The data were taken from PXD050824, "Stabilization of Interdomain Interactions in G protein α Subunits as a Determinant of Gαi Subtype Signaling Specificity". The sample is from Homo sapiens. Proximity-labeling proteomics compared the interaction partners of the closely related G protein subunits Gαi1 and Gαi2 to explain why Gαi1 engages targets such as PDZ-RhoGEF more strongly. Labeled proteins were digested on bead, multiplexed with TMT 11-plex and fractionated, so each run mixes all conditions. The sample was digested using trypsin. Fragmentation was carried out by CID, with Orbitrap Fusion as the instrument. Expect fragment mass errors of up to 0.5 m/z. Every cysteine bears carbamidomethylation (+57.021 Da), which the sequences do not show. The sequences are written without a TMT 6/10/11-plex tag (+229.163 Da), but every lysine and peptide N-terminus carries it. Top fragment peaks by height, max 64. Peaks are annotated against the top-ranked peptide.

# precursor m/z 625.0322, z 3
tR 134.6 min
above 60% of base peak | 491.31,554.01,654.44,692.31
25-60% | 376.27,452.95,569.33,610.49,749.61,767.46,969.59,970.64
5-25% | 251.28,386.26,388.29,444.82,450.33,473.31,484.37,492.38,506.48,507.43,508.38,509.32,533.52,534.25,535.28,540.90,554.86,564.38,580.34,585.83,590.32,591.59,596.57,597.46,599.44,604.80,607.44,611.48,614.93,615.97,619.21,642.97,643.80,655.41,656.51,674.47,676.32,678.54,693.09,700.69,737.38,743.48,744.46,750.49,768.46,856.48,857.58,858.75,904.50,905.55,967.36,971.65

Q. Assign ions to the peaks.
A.
376.27,y1 +K
491.31,y2 +D
654.44,y3 +Y
767.46,y4 +L
904.50,y5 +H
743.48,b5
856.48,b6 +I
969.59,b7 +L
554.01,b8(2+) +H
610.49,b9(2+) +L
692.31,b10(2+) +Y
749.61,b11(2+) +D
619.21,precursor-18(3+)
492.38,y2 M+1
655.41,y3 M+1
744.46,b5 M+1
768.46,y4 M+1
905.55,y5 M+1
970.64,b7 M+1

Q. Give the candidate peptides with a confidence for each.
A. VDGEIILHLYDK (0.99)

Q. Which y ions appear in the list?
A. y1, y2, y3, y4 and y5.

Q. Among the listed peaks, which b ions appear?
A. b5, b6, b7, b8, b9, b10 and b11.